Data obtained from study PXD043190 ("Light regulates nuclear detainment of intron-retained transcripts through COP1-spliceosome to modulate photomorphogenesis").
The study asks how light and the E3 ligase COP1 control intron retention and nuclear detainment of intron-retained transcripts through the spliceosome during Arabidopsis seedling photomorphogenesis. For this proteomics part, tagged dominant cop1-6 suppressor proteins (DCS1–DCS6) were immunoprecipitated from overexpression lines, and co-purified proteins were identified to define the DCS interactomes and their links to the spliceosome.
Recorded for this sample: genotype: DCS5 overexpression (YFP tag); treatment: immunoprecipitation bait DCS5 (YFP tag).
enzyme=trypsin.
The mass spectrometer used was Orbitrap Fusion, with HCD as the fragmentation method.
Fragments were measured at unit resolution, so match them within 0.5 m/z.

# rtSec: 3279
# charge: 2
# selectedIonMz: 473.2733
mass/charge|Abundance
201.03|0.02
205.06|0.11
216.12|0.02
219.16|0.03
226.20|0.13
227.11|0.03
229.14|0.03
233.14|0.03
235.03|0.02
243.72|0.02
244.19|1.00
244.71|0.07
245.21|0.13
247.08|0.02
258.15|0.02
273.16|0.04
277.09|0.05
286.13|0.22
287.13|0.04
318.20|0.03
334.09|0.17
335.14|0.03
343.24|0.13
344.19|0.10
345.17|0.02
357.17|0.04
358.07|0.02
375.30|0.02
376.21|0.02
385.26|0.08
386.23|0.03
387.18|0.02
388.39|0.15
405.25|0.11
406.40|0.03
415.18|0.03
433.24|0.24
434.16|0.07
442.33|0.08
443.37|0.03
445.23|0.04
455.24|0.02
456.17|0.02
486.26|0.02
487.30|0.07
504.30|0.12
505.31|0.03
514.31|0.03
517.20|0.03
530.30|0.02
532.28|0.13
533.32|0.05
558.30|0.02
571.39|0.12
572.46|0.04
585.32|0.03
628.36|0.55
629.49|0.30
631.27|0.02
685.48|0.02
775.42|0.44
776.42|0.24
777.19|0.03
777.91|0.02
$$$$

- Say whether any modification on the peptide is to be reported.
  No, there is none to report.

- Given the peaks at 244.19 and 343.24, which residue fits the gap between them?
  The gap amounts to 99.05; the matching residue is valine (V) at residue mass 99.07.

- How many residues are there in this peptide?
  9 amino acid residues.

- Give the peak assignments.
  244.19,y2
343.24,y3
442.33,y4
571.39,y5
286.13,y5(2+)
628.36,y6
775.42,y7
388.39,y7(2+)
318.20,b3
375.30,b4
504.30,b5
226.20,y2-H2O
357.17,b4-H2O
486.26,b5-H2O
585.32,b6-H2O
443.37,y4 iso1
505.31,b5 iso1
572.46,y5 iso1
629.49,y6 iso1
776.42,y7 iso1

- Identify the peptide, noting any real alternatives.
  GLFGEVVPK (0.99)

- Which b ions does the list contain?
  b3, b4 and b5.